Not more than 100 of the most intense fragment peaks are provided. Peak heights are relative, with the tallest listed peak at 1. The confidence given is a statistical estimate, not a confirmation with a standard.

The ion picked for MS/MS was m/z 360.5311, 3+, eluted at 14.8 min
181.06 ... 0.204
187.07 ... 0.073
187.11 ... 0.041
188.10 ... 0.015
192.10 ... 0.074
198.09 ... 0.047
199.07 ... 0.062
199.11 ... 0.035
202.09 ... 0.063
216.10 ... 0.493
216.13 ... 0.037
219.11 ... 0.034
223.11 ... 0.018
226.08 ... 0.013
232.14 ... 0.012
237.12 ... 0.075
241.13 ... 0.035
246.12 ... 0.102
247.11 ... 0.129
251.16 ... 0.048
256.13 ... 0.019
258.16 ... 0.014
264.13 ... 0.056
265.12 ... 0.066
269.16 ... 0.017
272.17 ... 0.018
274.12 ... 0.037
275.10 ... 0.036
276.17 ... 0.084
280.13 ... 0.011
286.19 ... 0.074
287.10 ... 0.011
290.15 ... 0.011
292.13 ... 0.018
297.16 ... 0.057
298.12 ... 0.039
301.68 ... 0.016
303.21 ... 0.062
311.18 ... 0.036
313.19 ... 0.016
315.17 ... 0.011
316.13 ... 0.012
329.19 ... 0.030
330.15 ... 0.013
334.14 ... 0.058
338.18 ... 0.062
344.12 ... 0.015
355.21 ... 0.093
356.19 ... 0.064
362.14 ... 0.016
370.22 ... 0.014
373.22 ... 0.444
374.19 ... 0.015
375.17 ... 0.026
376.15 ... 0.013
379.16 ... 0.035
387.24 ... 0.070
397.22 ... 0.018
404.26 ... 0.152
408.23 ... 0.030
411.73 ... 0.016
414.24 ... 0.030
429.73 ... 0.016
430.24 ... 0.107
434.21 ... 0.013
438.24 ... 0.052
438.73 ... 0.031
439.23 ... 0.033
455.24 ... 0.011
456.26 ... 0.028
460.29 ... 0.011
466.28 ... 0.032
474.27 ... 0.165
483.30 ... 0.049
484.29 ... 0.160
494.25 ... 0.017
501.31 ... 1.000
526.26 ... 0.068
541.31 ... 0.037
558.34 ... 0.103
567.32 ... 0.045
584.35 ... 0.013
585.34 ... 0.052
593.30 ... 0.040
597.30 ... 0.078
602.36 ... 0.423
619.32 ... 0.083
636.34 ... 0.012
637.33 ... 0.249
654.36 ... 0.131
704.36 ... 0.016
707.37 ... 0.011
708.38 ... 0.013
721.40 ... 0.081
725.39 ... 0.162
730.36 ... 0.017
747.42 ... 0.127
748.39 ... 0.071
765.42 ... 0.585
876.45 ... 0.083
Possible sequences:
#1 VSQYTPTRK (highly likely, 90%)
Modifications: none
Elemental formula: C47H78N14O15
Explained intensity: 56%
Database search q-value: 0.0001
Source protein: Trichohyalin-plectin-homology domain-containing protein (LMXM_36_4910, E9ATS5)
Taxon: Leishmania mexicana
Stretches of unproven order: V1-S2, R8-K9
Fragment ions: 187.11: b2, 188.10: internal SQ-CO, 198.09: internal SQ-H2O, 199.11: internal TP, 216.10: internal SQ, 237.12: internal YT-CO, 247.11: internal YT-H2O, 251.16: y4(2+), 258.16: internal TR, 264.13: internal QY-CO, 265.12: internal YT, 286.19: y2-NH3, 292.13: internal QY, 297.16: b3-H2O, 301.68: y5(2+), 303.21: y2, 315.17: b3, 355.21: internal PTR, 379.16: internal SQY, 387.24: y3-NH3, 404.26: y3, 438.24: y7-H2O(2+), 438.73: y7-NH3(2+), 439.23: y7-NH3(2+) M+1, 456.26: internal TPTR, 483.30: y4-H2O, 484.29: y4-NH3, 501.31: y4, 584.35: y5-H2O, 585.34: y5-NH3, 602.36: y5, 747.42: y6-H2O, 748.39: y6-NH3, 765.42: y6, 876.45: y7-NH3

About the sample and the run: Taxon: Leishmania mexicana MHOM/GT/2001/U1103. Sample conditions: strain: MHOM/GT/2001/U1103 Cas9 T7; material: flagellar skeletons (axonemes) of promastigotes; genotype: parental (Cas9 T7); extract: detergent- and salt-insoluble flagellar skeleton fraction. The proteins underwent trypsin digestion. Instrument and fragmentation method: Q Exactive, HCD.